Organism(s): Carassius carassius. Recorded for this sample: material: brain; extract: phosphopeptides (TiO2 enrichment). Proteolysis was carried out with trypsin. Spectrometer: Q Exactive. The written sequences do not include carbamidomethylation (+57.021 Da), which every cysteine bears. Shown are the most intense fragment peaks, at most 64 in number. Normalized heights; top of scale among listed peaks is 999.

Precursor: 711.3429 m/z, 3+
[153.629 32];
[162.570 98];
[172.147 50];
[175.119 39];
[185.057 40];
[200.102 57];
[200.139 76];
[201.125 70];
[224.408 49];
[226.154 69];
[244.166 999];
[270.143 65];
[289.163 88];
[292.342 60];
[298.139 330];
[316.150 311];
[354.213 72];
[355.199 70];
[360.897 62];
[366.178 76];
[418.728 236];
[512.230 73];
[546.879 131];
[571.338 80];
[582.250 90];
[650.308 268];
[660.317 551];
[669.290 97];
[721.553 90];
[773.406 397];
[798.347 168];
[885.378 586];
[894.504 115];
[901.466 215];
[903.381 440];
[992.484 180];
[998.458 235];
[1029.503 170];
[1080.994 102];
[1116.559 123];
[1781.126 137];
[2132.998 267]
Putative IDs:
1) DLHESSFSLSGAQIDDSVPK | 0.99
Modifications: none
Calculated mass: 2131.0069 Da
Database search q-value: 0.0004
From protein: Dihydropyrimidinase-related protein 5-like (LOC113117296, A0A6P6R8Y2)
Residues the ladder does not order: D1-H3, E4-S5, F7-S8, G11-A12, D15-V18, P19-K20
Fragment matches:
* 244.166 = y2 +PK
* 660.317 = y6
* 773.406 = y7 +I
* 901.466 = y8 +Q
* 1029.503 = y10 +GA
* 1116.559 = y11 +S
* 366.178 = b3 +DLH
* 582.250 = b5 +ES
* 669.290 = b6 +S
* 903.381 = b8 +FS
* 226.154 = y2-18
* 798.347 = b7-18
* 885.378 = b8-18
* 998.458 = b9-18
* 201.125 = a2
* 200.102 = internal AQ